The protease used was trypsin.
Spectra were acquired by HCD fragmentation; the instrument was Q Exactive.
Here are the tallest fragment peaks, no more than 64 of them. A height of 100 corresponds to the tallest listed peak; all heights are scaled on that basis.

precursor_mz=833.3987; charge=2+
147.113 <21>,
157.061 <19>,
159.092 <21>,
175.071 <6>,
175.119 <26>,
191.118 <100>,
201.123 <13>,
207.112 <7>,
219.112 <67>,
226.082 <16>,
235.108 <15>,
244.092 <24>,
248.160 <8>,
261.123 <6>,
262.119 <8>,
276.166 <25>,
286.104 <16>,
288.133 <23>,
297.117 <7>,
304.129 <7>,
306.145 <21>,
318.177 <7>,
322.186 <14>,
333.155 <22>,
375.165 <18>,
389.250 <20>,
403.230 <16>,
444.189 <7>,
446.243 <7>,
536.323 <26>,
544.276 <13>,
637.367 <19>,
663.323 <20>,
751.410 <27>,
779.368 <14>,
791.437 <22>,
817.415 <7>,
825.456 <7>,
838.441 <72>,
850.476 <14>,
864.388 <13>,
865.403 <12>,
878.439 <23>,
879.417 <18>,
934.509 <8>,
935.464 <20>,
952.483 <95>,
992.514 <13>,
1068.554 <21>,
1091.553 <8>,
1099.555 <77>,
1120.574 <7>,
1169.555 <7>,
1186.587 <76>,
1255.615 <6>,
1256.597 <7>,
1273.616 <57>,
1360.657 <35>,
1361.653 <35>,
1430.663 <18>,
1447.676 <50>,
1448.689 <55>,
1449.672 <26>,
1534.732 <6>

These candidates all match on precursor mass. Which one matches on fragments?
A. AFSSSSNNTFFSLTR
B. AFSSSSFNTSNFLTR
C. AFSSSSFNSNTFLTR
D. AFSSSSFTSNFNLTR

Choice C (AFSSSSFNSNTFLTR). How many b and y ions does each candidate match? 10 for A, 13 for B, 15 for C and 11 for D.

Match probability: 99%
Peak annotations: 175.12 (y1), 276.17 (y2), 389.25 (y3), 536.32 (y4), 637.37 (y5), 751.41 (y6), 838.44 (y7), 952.48 (y8), 1099.56 (y9), 1186.59 (y10), 1273.62 (y11), 1360.66 (y12), 1447.68 (y13), 219.11 (b2), 306.15 (b3), 935.46 (y8-17), 1169.56 (y10-17), 1255.62 (y11-18), 1256.60 (y11-17), 1430.66 (y13-17), 288.13 (b3-18), 375.17 (b4-18), 191.12 (a2), 157.06 (int. SS-18), 175.07 (int. SS), 207.11 (int. FS-28), 235.11 (int. FS), 262.12 (int. FN), 1361.65 (y12+i), 1448.69 (y13+i)